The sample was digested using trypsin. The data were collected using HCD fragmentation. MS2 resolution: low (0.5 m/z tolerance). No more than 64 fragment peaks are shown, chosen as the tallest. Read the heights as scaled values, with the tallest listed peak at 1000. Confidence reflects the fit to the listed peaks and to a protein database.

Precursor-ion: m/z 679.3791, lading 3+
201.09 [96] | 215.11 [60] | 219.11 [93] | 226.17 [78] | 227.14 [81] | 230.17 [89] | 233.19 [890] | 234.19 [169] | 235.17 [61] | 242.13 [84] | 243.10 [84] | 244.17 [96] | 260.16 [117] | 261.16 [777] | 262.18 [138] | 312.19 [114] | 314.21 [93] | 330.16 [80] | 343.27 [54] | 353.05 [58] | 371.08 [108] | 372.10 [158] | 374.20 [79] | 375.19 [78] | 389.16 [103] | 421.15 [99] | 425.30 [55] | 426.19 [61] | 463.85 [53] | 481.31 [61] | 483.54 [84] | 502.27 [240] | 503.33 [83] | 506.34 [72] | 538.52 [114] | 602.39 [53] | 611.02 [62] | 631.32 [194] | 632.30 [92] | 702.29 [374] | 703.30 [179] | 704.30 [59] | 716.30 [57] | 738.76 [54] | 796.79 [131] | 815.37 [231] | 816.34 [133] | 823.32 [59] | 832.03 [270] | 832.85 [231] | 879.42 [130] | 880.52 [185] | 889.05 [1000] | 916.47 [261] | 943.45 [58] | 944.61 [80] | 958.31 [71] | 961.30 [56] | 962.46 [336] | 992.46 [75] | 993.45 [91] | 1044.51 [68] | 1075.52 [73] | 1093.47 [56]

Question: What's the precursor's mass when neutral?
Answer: The neutral mass is 2035.115 Da, from (m/z − 1.00728) × 3.

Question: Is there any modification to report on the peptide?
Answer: Negative.

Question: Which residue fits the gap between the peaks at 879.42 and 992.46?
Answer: Here the gap is 113.04, a match for leucine or isoleucine (L/I) with its residue mass of 113.08.

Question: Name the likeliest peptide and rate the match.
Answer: LFLADRYITQLAELQNK (near certain)

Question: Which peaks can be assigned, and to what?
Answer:
233.19 → a2+
261.16 → y2+ or b2+
371.08 → y3-H2O+
374.20 → b3+
389.16 → y3+
502.27 → y4+
503.33 → y4+ isotope
602.39 → b10-H2O++
631.32 → y5+
632.30 → y5+ isotope
702.29 → y6+
716.30 → b6+
738.76 → y12++
796.79 → y13++
815.37 → y7+
816.34 → y7+ isotope
832.03 → y14++
879.42 → b7+
943.45 → y8+
962.46 → y16++
992.46 → b8+
1044.51 → y9+
1075.52 → b9-H2O+
1093.47 → b9+

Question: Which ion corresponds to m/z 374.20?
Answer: m/z 374.20 corresponds to b3+, i.e. the first 3 residues (LFL), charge 1+.

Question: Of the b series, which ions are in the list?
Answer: b3, b6, b7, b8 and b9.

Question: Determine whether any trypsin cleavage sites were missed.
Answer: 1, namely after R6.